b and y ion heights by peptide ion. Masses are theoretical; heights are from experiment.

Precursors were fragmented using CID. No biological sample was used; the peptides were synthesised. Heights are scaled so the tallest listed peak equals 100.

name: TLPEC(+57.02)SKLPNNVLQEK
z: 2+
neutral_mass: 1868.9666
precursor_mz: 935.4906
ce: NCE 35
276.155   1 y2
312.192   1 b3
404.214   2 y3
441.234   1 b4
465.242   1 b8^2
471.256   1 y8^2
513.768   1 b9^2
517.298   5 y4
527.798   1 y9^2
570.790   1 b10^2
591.846   1 y10^2
601.265   1 b5
616.366   2 y5
635.362   1 y11^2
677.345   1 b12^2
688.297   1 b6
715.377   15 y12^2
730.409   2 y6
779.898   1 y13^2
816.392   2 b7
828.425   100 y14^2
844.452   1 y7
862.438   1 b15^2
884.967   1 y15^2
929.476   1 b8
941.505   18 y8
1026.529   1 b9
1054.589   16 y9
1140.572   1 b10
1182.684   3 y10
1254.615   1 b11
1269.716   5 y11
1353.683   3 b12
1429.747   2 y12
1466.767   2 b13
1558.789   1 y13
1594.826   1 b14
1655.842   3 y14
1723.868   1 b15

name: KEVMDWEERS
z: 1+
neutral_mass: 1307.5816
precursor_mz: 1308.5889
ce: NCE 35
391.194   11 y3
488.254   2 b4
520.236   2 y4
603.281   5 b5
706.315   100 y5
789.360   3 b6
821.342   4 y6
918.403   4 b7
952.383   3 y7
1047.445   5 b8
1051.451   21 y8
1180.494   2 y9
1203.546   7 b9

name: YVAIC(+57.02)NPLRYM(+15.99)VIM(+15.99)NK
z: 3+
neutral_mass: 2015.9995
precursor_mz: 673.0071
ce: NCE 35
261.141   1 y4^2
261.156   1 y2
263.139   6 b2
334.176   4 b3
408.191   1 y3
447.260   2 b4
465.725   1 y7^2
521.275   2 y4
543.775   1 y8^2
544.289   4 b9^2
600.317   1 y9^2
607.291   2 b5
620.344   2 y5
648.844   6 y10^2
699.339   3 b11^2
705.865   4 y11^2
721.334   1 b6
748.873   1 b12^2
767.379   1 y6
785.881   34 y12^2
805.415   2 b13^2
818.387   1 b7
842.423   18 y13^2
877.941   100 y14^2
878.933   11 b14^2
927.475   1 y15^2
930.442   2 y7
931.471   1 b8
935.954   1 b15^2
1086.543   1 y8
1087.572   1 b9
1199.628   1 y9
1250.635   1 b10
1397.670   1 b11
1496.739   1 b12

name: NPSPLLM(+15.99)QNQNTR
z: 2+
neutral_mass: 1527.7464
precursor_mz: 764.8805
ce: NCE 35
212.103   1 b2
276.167   3 y2
299.135   5 b3
390.210   8 y3
396.188   1 b4
454.206   1 y7^2
509.272   5 b5
510.748   4 y8^2
518.268   8 y4
567.290   3 y9^2
615.817   100 y10^2
622.356   8 b6
632.311   16 y5
659.333   96 y11^2
707.859   66 y12^2
760.370   1 y6
769.391   1 b7
897.450   5 b8
907.405   39 y7
1011.493   3 b9
1020.489   23 y8
1133.573   5 y9
1139.551   4 b10
1230.626   66 y10
1253.594   3 b11
1317.658   7 y11
1354.642   2 b12
1414.711   1 y12

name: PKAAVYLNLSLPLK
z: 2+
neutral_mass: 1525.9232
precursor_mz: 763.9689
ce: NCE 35
226.155   9 b2
260.197   2 y2
297.192   7 b3
357.250   39 y3
368.229   7 b4
372.226   1 b7^2
392.750   2 y7^2
429.248   2 b8^2
449.292   3 y8^2
467.298   32 b5
470.334   34 y4
529.306   2 b10^2
557.366   17 y5
580.358   5 y10^2
630.361   31 b6
634.374   7 b12^2
651.395   8 y12^2
670.450   20 y6
690.916   10 b13^2
715.443   24 y13^2
743.445   29 b7
784.493   29 y7
857.488   8 b8
897.577   37 y8
970.572   15 b9
1057.604   27 b10
1060.640   100 y9
1159.708   31 y10
1170.688   59 b11
1230.746   22 y11
1267.741   2 b12
1301.783   60 y12
1380.825   6 b13
1429.878   1 y13

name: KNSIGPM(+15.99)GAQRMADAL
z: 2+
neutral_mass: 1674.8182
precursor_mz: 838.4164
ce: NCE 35
243.145   1 b2
318.166   1 y3
330.177   2 b3
389.203   1 y4
401.200   1 b8^2
438.224   1 y8^2
443.261   3 b4
500.283   3 b5
520.244   1 y5
540.252   1 y10^2
578.798   4 b11^2
588.779   2 y11^2
597.336   1 b6
617.289   3 y12^2
644.318   4 b12^2
673.831   9 y13^2
676.345   7 y6
679.837   7 b13^2
717.347   4 y14^2
737.350   100 b14^2
744.371   4 b7
772.869   52 b15^2
774.369   33 y15^2
801.392   6 b8
804.403   4 y7
872.429   3 b9
875.440   3 y8
932.462   8 y9
1000.488   3 b10
1079.497   1 y10
1156.589   3 b11
1176.550   10 y11
1233.571   26 y12
1287.630   1 b12
1346.656   6 y13
1358.667   1 b13
1433.688   7 y14
1544.731   1 b15
1547.730   3 y15

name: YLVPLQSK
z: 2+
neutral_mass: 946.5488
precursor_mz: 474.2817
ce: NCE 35
147.113   1 y1
234.145   1 y2
277.155   63 b2
286.674   1 y5^2
336.208   5 y6^2
376.223   49 b3
392.750   1 y7^2
572.340   100 y5
586.360   1 b5
671.409   68 y6
714.419   1 b6
784.493   1 y7
801.451   1 b7